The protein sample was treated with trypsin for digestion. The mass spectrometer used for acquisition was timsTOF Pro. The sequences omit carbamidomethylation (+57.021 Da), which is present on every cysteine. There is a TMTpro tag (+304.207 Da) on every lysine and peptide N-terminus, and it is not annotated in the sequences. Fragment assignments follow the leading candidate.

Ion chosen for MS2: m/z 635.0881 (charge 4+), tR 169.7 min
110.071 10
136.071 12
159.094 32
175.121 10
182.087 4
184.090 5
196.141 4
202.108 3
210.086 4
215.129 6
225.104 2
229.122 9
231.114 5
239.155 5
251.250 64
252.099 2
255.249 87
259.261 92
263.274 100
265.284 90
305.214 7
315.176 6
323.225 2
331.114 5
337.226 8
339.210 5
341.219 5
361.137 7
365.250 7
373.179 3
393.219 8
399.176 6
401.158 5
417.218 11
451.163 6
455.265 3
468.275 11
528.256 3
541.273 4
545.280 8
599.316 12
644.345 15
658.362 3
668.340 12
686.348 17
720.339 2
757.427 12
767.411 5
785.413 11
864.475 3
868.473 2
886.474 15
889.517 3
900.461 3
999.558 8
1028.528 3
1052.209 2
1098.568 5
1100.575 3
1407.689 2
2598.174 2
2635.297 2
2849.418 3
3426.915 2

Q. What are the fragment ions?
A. y1 +R = 175.121, y3 +NQ = 417.218, y4 +Q = 545.280, y5 +V = 644.345, y6 +I = 757.427, y7 +E = 886.474, y8 +L = 999.558, b1 +Y = 468.275, b2 +M = 599.316, b3 +S = 686.348, b4 +V = 785.413, b7 +NQA = 1098.568, y4-NH3 = 528.256, y7-H2O = 868.473, b3-H2O = 668.340, b4-H2O = 767.411, b10-H2O = 1407.689, a3 = 658.362, cleaved tag = 305.214

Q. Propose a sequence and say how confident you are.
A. YMSVNQAAQQLLEIVQNQR
How sure: secure, 99%
Could also be: none